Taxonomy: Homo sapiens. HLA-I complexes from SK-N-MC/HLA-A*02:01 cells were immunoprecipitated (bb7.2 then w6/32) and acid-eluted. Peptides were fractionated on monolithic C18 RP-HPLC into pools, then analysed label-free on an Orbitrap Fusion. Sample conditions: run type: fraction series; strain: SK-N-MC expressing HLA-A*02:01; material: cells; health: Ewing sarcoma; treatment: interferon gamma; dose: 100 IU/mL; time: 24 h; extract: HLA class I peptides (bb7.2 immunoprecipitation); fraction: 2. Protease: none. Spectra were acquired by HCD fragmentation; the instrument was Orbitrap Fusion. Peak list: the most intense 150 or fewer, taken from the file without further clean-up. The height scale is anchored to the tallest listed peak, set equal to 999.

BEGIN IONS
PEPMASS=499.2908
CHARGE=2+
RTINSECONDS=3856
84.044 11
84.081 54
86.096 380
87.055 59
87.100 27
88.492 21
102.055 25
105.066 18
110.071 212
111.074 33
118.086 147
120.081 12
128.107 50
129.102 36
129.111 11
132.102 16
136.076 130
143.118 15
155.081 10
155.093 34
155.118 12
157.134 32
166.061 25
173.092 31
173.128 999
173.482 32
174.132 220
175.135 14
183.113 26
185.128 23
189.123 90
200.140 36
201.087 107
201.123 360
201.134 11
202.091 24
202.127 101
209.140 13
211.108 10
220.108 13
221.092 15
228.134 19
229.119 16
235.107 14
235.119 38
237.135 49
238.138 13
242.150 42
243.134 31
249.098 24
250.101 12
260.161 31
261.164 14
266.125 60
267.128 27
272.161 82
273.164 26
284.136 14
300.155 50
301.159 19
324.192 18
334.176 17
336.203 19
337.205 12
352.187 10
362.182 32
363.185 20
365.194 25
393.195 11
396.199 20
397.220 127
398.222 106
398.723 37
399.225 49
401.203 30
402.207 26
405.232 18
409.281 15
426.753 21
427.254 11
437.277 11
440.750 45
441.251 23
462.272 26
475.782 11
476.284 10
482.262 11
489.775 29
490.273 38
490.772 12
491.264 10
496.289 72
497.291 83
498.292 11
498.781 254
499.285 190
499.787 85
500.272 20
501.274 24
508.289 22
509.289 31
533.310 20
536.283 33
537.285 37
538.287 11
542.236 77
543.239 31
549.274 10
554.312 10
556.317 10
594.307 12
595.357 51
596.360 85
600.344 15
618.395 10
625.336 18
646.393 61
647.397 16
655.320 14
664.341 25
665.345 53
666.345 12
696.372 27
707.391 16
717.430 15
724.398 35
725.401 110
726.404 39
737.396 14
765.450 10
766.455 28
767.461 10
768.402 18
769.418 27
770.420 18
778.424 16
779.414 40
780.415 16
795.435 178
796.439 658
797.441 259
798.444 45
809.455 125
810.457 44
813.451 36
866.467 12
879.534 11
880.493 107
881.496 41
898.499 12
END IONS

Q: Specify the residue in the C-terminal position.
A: Valine (V).

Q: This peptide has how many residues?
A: Residue count: 9.

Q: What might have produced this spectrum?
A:
- ALKGYLYAV [high]

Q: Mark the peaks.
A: {"84.08": "Imm-K-NH3", "86.10": "Imm-L/I", "87.10": "Imm-L/I iso1", "118.09": "y1", "136.08": "Imm-Y", "157.13": "a2", "185.13": "b2", "189.12": "y2", "334.18": "y3-H2O", "352.19": "y3", "405.23": "b7²⁺", "440.75": "b8²⁺", "441.25": "b8²⁺ iso1", "462.27": "internal LKGY", "533.31": "b5", "618.40": "a6", "646.39": "b6", "647.40": "b6 iso1", "809.46": "b7", "810.46": "b7 iso1", "813.45": "y7", "880.49": "b8", "881.50": "b8 iso1"}
Probable co-eluting peptide: SIAEVVHQL, charge 2, m/z 498.28; its peaks: y1 132.10, b2 201.12, y2 260.16, b3 272.16, y3 397.22, b4 401.20, y4 496.29, b5 500.27, y5 595.36, y6 724.40, y7 795.44